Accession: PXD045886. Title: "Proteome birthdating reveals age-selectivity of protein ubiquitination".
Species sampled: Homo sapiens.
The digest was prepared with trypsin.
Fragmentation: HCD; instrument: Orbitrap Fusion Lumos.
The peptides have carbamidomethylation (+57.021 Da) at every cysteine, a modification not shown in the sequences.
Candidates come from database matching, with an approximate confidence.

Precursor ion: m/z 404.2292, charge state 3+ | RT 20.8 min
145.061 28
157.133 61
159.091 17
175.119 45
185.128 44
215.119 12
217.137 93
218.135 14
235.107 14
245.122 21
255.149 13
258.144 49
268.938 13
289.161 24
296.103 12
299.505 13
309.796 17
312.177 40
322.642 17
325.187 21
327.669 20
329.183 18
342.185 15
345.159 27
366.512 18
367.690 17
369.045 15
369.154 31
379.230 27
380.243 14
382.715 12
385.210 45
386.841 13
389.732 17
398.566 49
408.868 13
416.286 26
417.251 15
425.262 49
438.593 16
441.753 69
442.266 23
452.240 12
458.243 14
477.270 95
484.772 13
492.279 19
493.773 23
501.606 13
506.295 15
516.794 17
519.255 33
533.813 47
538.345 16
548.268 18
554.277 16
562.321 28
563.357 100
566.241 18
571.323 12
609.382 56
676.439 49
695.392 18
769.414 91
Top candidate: SGLALCAIIHR
Probability correct: 99%
Alternatives: none close
Modified residues: only the fixed ones; Calculated monoisotopic mass: 1209.6652 Da; Cleavages seen: 10 of 10
Fragment matches:
ion	m/z
b_2	145.061
y_1	175.119
b_3	258.144
y_2	312.177
b_4	329.183
internal-ALC	345.159
y_6^2	385.210
y_3	425.262
y_7^2	441.753
b_5	442.266
internal-LALC	458.243
y_8^2	477.270
y_9^2	533.813
y_4	538.345
y_10^2	562.321
y_5	609.382
y_6	769.414